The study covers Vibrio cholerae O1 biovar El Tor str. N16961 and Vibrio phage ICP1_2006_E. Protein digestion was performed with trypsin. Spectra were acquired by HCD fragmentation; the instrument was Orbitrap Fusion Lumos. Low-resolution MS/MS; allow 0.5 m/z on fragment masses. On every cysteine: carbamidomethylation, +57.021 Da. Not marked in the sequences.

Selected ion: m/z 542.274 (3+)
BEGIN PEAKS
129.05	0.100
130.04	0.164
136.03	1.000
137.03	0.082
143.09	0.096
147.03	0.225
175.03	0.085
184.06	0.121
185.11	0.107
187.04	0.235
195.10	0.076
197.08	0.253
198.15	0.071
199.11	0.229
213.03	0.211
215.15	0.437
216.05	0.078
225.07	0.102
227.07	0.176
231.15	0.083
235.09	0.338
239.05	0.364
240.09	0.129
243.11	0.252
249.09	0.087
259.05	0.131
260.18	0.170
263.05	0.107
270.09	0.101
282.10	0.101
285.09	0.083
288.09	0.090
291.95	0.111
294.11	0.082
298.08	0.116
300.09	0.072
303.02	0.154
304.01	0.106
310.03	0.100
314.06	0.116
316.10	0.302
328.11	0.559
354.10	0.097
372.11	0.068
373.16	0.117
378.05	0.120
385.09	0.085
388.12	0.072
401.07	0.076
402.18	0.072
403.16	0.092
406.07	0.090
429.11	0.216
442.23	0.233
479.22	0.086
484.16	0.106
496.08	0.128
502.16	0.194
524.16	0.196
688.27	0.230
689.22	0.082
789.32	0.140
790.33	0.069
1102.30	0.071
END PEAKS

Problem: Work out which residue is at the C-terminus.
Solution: Lysine, K.

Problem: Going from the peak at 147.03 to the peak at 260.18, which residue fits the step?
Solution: The step is 113.15; leucine or isoleucine (L/I) has residue mass 113.08 and matches it.

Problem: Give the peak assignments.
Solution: 147.03 (y1 +K), 260.18 (y2 +I), 373.16 (y3 +L), 187.04 (y3^2), 502.16 (y4 +E), 316.10 (y5^2 +E), 688.27 (y6 +G), 789.32 (y7 +T), 406.07 (b3 +ELY), 129.05 (y1-H2O), 130.04 (y1-NH3), 225.07 (b2-H2O), 388.12 (b3-H2O), 215.15 (a2), 378.05 (a3), 243.11 (b2 or y2-NH3), 136.03 (immonium Y), 790.33 (y7 isotope)

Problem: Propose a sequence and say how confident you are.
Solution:
- ELYVDSETGEELIK [near certain, 99%]

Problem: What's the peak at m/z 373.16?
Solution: At m/z 373.16 the ion is y3, which denotes the last 3 residues (LIK), charge 1+.

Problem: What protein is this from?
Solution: Uncharacterized protein ORF124 (ORF124, F1D1E7, Vibrio phage), residues 142 to 155.

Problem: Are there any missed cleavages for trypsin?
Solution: Zero missed sites.